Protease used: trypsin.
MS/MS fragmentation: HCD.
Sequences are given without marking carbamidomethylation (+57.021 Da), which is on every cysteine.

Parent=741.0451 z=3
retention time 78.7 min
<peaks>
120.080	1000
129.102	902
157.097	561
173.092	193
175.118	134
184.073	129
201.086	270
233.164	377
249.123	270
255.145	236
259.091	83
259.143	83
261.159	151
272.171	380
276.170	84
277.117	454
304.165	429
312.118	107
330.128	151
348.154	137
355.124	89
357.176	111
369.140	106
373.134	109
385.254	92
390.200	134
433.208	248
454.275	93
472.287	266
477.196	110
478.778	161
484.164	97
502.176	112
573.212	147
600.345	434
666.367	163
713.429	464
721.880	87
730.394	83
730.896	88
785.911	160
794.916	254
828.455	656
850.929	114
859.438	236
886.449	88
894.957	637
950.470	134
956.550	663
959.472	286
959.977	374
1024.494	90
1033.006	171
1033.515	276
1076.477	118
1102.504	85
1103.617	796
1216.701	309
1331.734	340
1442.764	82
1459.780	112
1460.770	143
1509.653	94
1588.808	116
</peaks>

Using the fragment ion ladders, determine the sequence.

Precursor: m/z 741.0451; charge: 3+; neutral mass: 2220.113 Da.

Beginning at water plus a proton (19.018), read the y ions from the C-terminus:
y1 175.118: +156.100 = R
y2 272.171: +97.053 = P
y3 385.254: +113.083 = L/I
y4 472.287: +87.033 = S
y5 600.345: +128.058 = Q
y6 713.429: +113.084 = L/I
y7 828.455: +115.026 = D
y8 956.550: +128.095 = K
y9 1103.617: +147.067 = F
y10 1216.701: +113.084 = L/I
y11 1331.734: +115.033 = D
y12 1459.780: +128.046 = Q
Subtract the last y ion from the whole peptide (MH+): 761.34 = an open gap

The b ions, taken from the N-terminus, build up from a proton (1.007):
b? 157.097: +156.090 = a mass that would fit R, or G + V
b? 304.165: +147.068 = F
b? 433.208: +129.043 = E

b 433.208 plus y 1459.780 differs from the neutral mass plus two protons by 329.14 = an open gap

So far the sequence reads {156.090}FE{329.14}QDLFKDLQSLPR, with masses in place of the unread parts. L is written for L/I.

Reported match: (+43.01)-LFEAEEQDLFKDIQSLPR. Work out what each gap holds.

- (+43.01)-L: calculated 156.090, observed 156.090
- AEE: calculated 329.122, observed 329.14
Its calculated mass is 2220.106 Da, and the precursor gives 2220.113.

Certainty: 99%
Peak annotations:
175.118: y1
272.171: y2
385.254: y3
472.287: y4
600.345: y5
713.429: y6
828.455: y7
956.550: y8
478.778: y8++
1103.617: y9
1216.701: y10
1331.734: y11
666.367: y11++
1459.780: y12
730.394: y12++
794.916: y13++
859.438: y14++
894.957: y15++
959.472: y16++
1033.006: y17++
157.097: b1
304.165: b2
433.208: b3
255.145: y2-NH3
454.275: y4-H2O
1442.764: y12-NH3
721.880: y12-NH3++
785.911: y13-H2O++
850.929: y14-NH3++
886.449: y15-NH3++
950.470: y16-H2O++
1024.494: y17-NH3++
129.102: a1
276.170: a2
173.092: internal-EA-CO
201.086: internal-EA
233.164: internal-LF-CO
249.123: internal-FE-CO
259.091: internal-EE
261.159: internal-LF
277.117: internal-FE
312.118: internal-EAE-H2O
330.128: internal-EAE
348.154: internal-FEA
355.124: internal-EQD-H2O
357.176: internal-QDL
373.134: internal-EQD
477.196: internal-FEAE
502.176: internal-EEQD
120.080: imm. F
730.896: y12++ M+1
959.977: y16++ M+1
1033.515: y17++ M+1